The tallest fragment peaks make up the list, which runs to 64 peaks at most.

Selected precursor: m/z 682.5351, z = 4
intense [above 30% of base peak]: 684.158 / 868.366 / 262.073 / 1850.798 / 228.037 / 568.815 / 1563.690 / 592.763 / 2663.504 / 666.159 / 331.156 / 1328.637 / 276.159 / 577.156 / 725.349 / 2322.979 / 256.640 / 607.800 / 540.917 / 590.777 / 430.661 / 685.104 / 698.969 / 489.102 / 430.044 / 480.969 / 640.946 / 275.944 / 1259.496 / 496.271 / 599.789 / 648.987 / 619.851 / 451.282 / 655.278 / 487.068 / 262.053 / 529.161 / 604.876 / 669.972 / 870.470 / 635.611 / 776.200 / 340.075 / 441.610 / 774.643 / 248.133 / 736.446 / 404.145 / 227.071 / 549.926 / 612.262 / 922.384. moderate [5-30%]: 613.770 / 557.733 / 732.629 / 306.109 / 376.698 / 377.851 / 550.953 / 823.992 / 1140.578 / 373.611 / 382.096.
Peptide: QNYNDDGANDGDIEKEDAKDDEEK
Confidence: 0.90
Other contenders: none
Mods: none | Error: +1.8 ppm | Backbone bonds with an ion: 6 of 23 | Taxon: Saccharomyces cerevisiae | Precursor neutral mass: 2726.111 Da | Order taken from the database: Q1-Y3, N4-G7, A8-N9, D12-E22, E23-K24
Annotated peaks:
276.159,y2
1563.690,y13
540.917,y14^3
868.366,y15^2
640.946,y17^3
774.643,y21^3

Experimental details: Source organism: Saccharomyces cerevisiae. Isolated mitochondria solubilised in urea/thiourea, reduced, alkylated, trypsin digested (or on-bead digestion after immunoprecipitation), C18 stage-tip desalting; nano-LC C18 90 min gradient on Impact II Q-TOF, data-dependent top-18 MS/MS. Conditions of this sample: material: mitochondria. The proteins underwent trypsin digestion. These spectra were measured on impact II. The software merged each recognised isotope cluster into one peak at charge 1.